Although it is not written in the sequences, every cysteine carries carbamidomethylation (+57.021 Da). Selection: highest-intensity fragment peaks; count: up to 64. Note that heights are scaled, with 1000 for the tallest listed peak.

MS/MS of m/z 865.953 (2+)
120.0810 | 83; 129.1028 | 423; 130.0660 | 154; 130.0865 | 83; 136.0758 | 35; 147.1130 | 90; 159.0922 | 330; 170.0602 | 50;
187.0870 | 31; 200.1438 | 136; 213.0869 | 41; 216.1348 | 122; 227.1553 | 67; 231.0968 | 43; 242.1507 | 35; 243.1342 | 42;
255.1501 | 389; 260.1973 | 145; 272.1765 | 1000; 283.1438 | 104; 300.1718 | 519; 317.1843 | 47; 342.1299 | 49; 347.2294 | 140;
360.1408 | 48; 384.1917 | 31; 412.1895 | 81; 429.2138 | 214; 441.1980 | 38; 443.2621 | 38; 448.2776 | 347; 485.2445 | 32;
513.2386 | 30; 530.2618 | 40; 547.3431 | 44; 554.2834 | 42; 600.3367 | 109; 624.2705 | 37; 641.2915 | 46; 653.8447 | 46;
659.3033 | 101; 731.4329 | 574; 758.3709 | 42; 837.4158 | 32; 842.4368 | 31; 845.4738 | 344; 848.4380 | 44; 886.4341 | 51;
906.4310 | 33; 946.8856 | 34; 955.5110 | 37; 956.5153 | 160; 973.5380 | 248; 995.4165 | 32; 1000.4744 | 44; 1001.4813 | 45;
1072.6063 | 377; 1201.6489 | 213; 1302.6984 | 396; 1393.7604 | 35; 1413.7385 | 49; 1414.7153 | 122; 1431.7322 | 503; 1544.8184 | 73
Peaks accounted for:
* 260.1973 = y2 +KI
* 347.2294 = y3 +S
* 448.2776 = y4 +T
* 547.3431 = y5 +V
* 731.4329 = y7 +PS
* 845.4738 = y8 +N
* 973.5380 = y9 +Q
* 1072.6063 = y10 +V
* 1201.6489 = y11 +E
* 1302.6984 = y12 +T
* 1431.7322 = y13 +Q(+0.98)
* 1544.8184 = y14 +L
* 300.1718 = b2 +WL
* 429.2138 = b3 +Q(+0.98)
* 530.2618 = b4 +T
* 659.3033 = b5 +E
* 758.3709 = b6 +V
* 886.4341 = b7 +Q
* 1000.4744 = b8 +N
* 955.5110 = y9-H2O
* 956.5153 = y9-NH3
* 1413.7385 = y13-H2O
* 1414.7153 = y13-NH3
* 412.1895 = b3-NH3
* 513.2386 = b4-NH3
* 641.2915 = b5-H2O
* 272.1765 = a2
* 213.0869 = int(Q(+0.98)T-H2O)
* 216.1348 = int(SK)
* 231.0968 = int(Q(+0.98)T)
* 243.1342 = int(LQ(+0.98))
* 317.1843 = int(TSK)
* 342.1299 = int(Q(+0.98)TE-H2O)
* 360.1408 = int(Q(+0.98)TE)
* 600.3367 = int(PSVTSK)
* 159.0922 = immonium W
* 1001.4813 = b8 iso1
Call: WLQ(+0.98)TEVQNPSVTSKI (99%)
Modified residues: deamidation on Q3
Chemical formula: C77H123N19O26
Cleavages seen: 12 of 14
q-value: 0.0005
Source protein: Bifunctional epoxide hydrolase 2 (Ephx2, P34914)
Location: 540-554
Taxon: Mus musculus
Precursor neutral mass: 1729.891 Da

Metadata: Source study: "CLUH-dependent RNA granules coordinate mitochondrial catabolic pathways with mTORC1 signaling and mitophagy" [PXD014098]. The sample originates from Mus musculus. The sample: material: primary hepatocytes; genotype: liver-specific Cluh knockout. The protease used was trypsin. Instrument and fragmentation method: Q Exactive, HCD.